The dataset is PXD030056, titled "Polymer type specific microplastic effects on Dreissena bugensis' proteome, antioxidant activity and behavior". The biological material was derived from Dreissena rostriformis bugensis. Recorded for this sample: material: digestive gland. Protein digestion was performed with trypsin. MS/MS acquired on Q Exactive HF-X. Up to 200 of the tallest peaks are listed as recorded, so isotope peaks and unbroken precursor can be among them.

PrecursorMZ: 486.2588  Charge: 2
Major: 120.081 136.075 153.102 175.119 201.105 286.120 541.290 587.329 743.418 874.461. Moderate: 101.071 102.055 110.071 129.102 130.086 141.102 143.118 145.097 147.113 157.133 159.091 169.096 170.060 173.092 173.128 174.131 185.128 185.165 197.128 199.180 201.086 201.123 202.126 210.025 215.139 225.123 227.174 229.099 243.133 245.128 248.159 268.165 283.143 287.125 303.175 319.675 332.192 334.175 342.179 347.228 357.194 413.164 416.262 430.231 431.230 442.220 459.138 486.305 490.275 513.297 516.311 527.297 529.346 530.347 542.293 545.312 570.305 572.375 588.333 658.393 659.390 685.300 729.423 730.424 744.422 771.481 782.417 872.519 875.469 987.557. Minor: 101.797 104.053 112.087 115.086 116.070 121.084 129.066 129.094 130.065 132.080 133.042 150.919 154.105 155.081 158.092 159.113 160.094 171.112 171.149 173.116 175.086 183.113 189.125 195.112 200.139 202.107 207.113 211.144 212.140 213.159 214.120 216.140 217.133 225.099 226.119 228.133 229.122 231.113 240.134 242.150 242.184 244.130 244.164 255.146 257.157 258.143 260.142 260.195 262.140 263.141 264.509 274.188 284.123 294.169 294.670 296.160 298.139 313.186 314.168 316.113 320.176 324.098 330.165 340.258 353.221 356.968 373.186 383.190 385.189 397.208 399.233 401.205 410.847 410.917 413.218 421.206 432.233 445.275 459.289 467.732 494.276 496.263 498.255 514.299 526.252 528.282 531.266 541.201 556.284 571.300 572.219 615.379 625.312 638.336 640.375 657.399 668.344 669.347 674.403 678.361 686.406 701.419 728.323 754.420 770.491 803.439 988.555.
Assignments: y1+ 175.119, y4+ 490.275, y5+ 587.329, y5++ 294.169, y6+ 686.406, y7+ 743.418, y8+ 874.461, b2+ 229.099, b3+ 286.120, b4+ 385.189, y1-NH3+ 158.092, y5-NH3+ 570.305, a2+ 201.105, a4+ 357.194, internal PPF 342.179, internal PPFA 413.218, Imm-M 104.053, Imm-R-NH3 112.087, Imm-F 120.081, Imm-F iso1 121.084, a2+ iso1 202.107, b3+ iso1 287.125, y5++ iso1 294.670, y5+ iso1 588.333, y7+ iso1 744.422, y8+ iso1 875.469
Likeliest peptide: PMGVPPFAR
Posterior probability: 0.99
Modified residues: none
Chemical formula: C45H70N12O10S
Monoisotopic mass: 970.5059 Da
Matched intensity: 32%
Bonds covered: 6 of 8
From protein: Mammalian ependymin-related protein 1 (DPMN_088272, A0A9D4KTT8)
Precursor neutral mass: 970.503 Da
Residues the ladder does not order: P6-A8